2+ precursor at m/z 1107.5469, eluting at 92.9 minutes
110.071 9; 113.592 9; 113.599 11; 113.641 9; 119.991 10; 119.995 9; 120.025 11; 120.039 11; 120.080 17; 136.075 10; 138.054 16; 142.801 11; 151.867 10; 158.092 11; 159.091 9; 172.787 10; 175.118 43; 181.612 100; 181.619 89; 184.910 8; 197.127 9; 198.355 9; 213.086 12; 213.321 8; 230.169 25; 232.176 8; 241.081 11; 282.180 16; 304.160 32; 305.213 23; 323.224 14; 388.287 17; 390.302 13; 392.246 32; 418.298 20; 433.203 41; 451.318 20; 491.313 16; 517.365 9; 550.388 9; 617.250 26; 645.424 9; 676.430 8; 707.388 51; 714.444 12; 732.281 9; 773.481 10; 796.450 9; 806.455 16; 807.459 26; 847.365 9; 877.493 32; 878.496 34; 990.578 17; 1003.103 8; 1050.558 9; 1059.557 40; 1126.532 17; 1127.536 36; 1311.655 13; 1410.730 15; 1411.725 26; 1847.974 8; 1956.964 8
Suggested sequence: (tmtpro)-SVTDVALPALLDS(ph)DEER 0.99
Modified residues: a TMTpro tag on the N-terminus and phosphorylation on S13 | Elemental formula: C85[13C]7H154N21[15N]2O37P | Precursor error: +0.2 ppm | Backbone bonds with an ion: 9 of 16 | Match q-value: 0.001 | Neutral mass: 2213.079 Da | Peptide ends: one end was not made by the enzyme | Residues whose order the peaks leave open: T3-D4, P8-D14
Identified fragments: {"158.092": "y1-NH3", "175.118": "y1", "282.180": "ALP internal", "304.160": "y2", "305.213": "intact tag", "392.246": "b1", "433.203": "y3", "491.313": "b2", "617.250": "y5-H3PO4", "707.388": "b4", "732.281": "y6-H3PO4", "806.455": "b5", "877.493": "b6", "878.496": "b6 M+1", "990.578": "b7", "1126.532": "y10-H3PO4"}

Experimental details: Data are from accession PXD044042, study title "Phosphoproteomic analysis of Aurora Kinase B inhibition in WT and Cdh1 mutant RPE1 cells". The origin of the sample is Homo sapiens. The sample: strain: RPE1; material: cells; tmt mix: wild type and Cdh1 mutant, barasertib and untreated. Proteolysis: trypsin. Precursors were fragmented using HCD; instrument: Orbitrap Eclipse.